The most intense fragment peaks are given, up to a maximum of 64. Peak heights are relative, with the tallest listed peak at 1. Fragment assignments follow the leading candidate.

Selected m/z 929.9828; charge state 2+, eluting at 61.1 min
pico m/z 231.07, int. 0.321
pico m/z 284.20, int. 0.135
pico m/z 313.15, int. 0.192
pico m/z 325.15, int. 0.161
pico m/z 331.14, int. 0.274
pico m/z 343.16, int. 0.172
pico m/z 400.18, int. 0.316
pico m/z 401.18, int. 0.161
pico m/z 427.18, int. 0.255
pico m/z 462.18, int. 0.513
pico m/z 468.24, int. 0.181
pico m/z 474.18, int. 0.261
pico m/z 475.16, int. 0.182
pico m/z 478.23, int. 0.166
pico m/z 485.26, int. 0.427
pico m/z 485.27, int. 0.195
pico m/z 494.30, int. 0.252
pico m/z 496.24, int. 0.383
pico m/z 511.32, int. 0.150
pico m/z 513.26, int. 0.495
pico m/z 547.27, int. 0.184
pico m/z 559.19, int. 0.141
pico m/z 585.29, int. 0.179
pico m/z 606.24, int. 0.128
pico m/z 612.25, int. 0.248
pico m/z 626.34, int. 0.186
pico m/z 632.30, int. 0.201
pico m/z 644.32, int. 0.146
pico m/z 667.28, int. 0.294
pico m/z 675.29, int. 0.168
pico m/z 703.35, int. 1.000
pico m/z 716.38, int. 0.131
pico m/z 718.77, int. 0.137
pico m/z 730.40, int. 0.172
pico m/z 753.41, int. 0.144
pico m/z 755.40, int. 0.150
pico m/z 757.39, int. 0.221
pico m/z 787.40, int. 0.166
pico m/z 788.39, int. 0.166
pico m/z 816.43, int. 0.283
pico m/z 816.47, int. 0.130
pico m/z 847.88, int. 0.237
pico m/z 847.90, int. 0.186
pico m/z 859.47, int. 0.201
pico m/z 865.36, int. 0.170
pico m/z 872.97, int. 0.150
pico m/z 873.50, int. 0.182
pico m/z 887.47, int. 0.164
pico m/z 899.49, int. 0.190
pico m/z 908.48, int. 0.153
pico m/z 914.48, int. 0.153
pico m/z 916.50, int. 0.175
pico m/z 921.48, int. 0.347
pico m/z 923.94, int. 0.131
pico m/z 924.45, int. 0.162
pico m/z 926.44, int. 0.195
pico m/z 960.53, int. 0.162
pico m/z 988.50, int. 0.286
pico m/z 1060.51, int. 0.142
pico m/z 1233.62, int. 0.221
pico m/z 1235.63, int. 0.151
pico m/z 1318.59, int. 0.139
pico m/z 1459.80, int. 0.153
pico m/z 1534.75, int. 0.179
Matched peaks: -
ID: none found

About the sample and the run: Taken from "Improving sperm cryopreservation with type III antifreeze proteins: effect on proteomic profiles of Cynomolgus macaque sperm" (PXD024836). Recorded for this sample: organism: Macaca fascicularis; material: sperm. Digest: trypsin. The instrument used was timsTOF Pro.